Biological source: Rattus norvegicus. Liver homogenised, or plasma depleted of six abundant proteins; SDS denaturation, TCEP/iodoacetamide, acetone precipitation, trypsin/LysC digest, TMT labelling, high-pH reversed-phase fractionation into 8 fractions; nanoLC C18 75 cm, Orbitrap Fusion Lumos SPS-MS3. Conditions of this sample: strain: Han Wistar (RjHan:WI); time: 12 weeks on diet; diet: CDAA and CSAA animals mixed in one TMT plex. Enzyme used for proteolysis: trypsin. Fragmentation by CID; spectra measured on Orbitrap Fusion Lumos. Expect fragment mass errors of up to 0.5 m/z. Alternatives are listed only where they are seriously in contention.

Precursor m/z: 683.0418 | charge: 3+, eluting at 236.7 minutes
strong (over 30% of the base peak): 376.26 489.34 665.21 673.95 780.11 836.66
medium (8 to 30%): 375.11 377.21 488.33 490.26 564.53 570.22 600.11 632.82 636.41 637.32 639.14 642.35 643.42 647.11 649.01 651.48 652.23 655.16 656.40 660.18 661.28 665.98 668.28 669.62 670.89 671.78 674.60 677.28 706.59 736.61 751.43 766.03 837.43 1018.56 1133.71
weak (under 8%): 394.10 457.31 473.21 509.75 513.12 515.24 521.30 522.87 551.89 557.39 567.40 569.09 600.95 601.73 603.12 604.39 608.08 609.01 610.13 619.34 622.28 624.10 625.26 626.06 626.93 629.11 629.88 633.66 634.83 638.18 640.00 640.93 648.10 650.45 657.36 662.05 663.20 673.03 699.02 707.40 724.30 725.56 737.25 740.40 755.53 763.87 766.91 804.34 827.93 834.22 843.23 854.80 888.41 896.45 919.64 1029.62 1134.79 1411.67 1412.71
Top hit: [TMT6plex]-SLGIGFDVDYDFLK[TMT6plex] (confidence 99%)
Formula: C91[13C]8H149N17[15N]2O27 | Precursor error: -2.1 ppm | Intensity explained: 40% | Backbone bonds with an ion: 8 of 13 | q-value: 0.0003 | Specificity: one end was not made by the enzyme | Order not shown by the fragments: S1-F6
Matched peaks: 376.26 (y_1); 377.21 (y_1 isotope); 489.34 (y_2); 490.26 (y_2 isotope); 509.75 (b_8^2); 567.40 (b_9^2); 619.34 (y_3-17); 622.28 (y_8^2); 636.41 (y_3); 649.01 (b_10^2); 677.28 (precursor-18^3); 706.59 (b_11^2); 751.43 (y_4); 780.11 (b_12^2); 836.66 (b_13^2); 896.45 (y_5-18); 919.64 (b_7); 1018.56 (b_8); 1029.62 (y_6); 1133.71 (b_9); 1134.79 (b_9 isotope); 1411.67 (b_11); 1412.71 (b_11 isotope)